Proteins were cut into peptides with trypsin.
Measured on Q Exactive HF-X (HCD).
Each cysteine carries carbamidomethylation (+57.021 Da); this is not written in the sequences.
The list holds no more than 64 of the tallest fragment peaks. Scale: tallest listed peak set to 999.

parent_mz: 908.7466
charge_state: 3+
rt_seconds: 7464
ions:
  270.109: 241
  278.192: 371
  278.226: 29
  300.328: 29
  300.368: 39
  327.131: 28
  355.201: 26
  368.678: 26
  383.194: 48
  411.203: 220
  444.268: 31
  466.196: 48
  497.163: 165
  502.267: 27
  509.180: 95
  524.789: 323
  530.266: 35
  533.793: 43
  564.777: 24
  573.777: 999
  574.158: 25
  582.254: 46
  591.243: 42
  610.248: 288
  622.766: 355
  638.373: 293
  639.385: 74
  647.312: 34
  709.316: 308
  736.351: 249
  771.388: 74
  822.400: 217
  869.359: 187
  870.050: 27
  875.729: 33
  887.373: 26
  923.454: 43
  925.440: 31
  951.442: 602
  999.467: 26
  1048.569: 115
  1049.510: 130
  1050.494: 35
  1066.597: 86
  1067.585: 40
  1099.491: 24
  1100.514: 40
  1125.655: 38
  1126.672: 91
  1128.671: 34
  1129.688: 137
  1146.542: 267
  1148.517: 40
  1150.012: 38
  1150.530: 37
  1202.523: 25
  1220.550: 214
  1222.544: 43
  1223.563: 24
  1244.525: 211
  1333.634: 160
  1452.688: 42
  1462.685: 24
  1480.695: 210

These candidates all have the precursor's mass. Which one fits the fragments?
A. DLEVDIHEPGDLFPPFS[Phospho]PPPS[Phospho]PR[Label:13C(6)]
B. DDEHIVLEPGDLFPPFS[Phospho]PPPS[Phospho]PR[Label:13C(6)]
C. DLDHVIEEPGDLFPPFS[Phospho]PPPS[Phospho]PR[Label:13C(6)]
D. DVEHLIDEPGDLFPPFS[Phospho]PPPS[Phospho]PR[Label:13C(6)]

Candidate B. The matched b and y ions number 10 for A, 13 for B, 10 for C and 10 for D.

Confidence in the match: 0.99
Peak labels: [(278.19, "y2"), (736.35, "y6"), (368.68, "y6++"), (1244.53, "y10"), (622.77, "y10++"), (497.16, "b4"), (610.25, "b5"), (709.32, "b6"), (822.40, "b7"), (951.44, "b8"), (1220.55, "b11"), (1333.63, "b12"), (1480.70, "b13"), (444.27, "y4-H3PO4"), (638.37, "y6-H3PO4"), (1146.54, "y10-H3PO4"), (573.78, "y10-H3PO4++"), (647.31, "y11-H3PO4++"), (1202.52, "b11-H2O"), (1462.69, "b13-H2O"), (1223.56, "b22-H3PO4++"), (582.25, "a5"), (923.45, "a8"), (270.11, "internal PGD"), (383.19, "internal PGDL"), (509.18, "internal PPFS[Phospho]")]